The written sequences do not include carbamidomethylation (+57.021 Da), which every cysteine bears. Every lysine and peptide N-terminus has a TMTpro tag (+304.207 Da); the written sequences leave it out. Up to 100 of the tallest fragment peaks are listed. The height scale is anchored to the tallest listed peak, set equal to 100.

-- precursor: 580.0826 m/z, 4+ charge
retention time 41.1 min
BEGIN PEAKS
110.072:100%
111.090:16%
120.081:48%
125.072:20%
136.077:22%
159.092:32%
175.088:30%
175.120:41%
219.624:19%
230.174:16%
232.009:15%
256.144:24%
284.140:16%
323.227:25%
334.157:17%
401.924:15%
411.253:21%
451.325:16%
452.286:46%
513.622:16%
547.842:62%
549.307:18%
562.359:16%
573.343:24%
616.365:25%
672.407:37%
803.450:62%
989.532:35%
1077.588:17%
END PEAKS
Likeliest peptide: LKEDHPWMVVEGIR
Confidence in the match: very strong
Monoisotopic mass: 2316.2910 Da
Error: +4.5 ppm
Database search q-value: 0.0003
Species: Mus musculus
Observed mass: 2316.301 Da
Fragment matches:
  110.072 H immonium
  159.092 W immonium
  175.120 y1
  256.144 internal-PW-CO
  284.140 internal-PW
  411.253 b5+++
  547.842 b4++
  549.307 b8+++
  562.359 internal-KE
  573.343 y5
  616.365 b5++
  672.407 y6
  803.450 y7
  989.532 y8

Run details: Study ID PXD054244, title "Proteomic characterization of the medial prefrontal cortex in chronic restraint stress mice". The sample under study is from Mus musculus. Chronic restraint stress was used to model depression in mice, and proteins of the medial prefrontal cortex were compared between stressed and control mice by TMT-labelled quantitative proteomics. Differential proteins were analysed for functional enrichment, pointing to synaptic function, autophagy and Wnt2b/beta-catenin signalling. Digestion of the proteins employed trypsin. Run on Orbitrap Fusion Lumos.